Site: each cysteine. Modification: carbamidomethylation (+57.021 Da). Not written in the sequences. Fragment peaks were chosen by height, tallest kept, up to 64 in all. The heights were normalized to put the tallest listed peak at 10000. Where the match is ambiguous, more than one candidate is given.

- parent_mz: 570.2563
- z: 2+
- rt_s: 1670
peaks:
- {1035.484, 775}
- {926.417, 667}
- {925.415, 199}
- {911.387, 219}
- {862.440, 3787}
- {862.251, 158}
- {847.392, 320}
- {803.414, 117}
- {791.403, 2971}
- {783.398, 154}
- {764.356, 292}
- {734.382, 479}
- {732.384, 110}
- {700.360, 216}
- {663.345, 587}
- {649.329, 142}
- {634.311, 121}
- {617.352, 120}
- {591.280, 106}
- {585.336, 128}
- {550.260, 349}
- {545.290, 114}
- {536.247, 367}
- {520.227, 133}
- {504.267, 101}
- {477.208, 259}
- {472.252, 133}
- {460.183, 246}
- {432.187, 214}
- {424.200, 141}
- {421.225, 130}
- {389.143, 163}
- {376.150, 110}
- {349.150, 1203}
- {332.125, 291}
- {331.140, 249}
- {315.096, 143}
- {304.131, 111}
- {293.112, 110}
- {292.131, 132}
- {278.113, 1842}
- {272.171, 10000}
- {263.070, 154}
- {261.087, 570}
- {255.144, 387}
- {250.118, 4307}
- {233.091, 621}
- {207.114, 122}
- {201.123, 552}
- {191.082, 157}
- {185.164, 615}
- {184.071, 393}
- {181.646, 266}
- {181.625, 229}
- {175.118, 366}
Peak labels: 175.118 = y1 +R; 421.225 = y3 +VM[Oxidation]; 536.247 = y4 +D; 649.329 = y5 +I; 764.356 = y6 +D; 911.387 = y7 +M[Oxidation]; 376.150 = b3 +DIM[Oxidation]; 700.360 = y6-CH4SO; 847.392 = y7-CH4SO; 201.123 = a2
Hits:
- DIM[Oxidation]DIDVM[Oxidation]R - very likely
Elemental formula: C45H78N12O18S2; Calculated monoisotopic mass: 1138.4998 Da; Mass error: -1.6 ppm; Bond coverage: 6 of 8; Measured neutral mass: 1138.498 Da

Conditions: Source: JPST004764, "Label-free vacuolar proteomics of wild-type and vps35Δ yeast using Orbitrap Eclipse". Organism: Saccharomyces cerevisiae. Recorded for this sample: strain: BY4741; material: isolated vacuoles; genotype: wild type; time: stationary phase. The protease here was trypsin. The instrument was Orbitrap Eclipse, and the fragmentation method was HCD.